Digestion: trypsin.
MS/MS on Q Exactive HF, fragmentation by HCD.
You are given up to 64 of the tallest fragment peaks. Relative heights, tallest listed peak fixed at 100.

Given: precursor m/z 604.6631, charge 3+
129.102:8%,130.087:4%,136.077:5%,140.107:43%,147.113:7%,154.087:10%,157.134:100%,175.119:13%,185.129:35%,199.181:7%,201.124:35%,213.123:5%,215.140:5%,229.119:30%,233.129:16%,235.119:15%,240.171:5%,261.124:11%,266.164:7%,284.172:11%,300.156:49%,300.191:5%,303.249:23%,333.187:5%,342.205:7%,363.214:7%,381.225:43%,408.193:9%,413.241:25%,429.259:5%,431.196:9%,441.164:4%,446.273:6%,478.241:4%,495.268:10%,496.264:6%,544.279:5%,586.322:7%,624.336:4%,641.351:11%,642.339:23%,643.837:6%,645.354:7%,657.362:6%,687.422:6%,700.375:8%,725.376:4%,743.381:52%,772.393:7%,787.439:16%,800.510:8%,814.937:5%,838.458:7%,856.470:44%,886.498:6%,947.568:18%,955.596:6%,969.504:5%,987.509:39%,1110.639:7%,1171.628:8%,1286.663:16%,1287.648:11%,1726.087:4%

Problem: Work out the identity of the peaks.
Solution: 129.102 = y1-H2O, 130.087 = y1-NH3, 147.113 = y1, 157.134 = a2, 185.129 = b2, 201.124 = internal-LD-CO, 215.140 = internal-LT, 229.119 = internal-LD, 235.119 = internal-PH, 266.164 = y2-H2O, 284.172 = y2, 300.156 = b3, 342.205 = internal-LDL, 363.214 = y3-H2O, 381.225 = y3, 413.241 = b4, 431.196 = internal-DK(+56.03)M, 478.241 = y4-NH3, 495.268 = y4, 544.279 = internal-LDK(+56.03)M, 586.322 = y9(2+), 641.351 = b6, 642.339 = y5, 643.837 = y10(2+), 700.375 = y11(2+), 725.376 = y6-H2O, 743.381 = y6, 838.458 = y7-H2O, 856.470 = y7, 969.504 = y8-H2O, 987.509 = y8, 1171.628 = y9, 1286.663 = y10

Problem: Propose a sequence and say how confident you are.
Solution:
- ALDLLDK(+56.03)MLTFNPHK (high, 90%)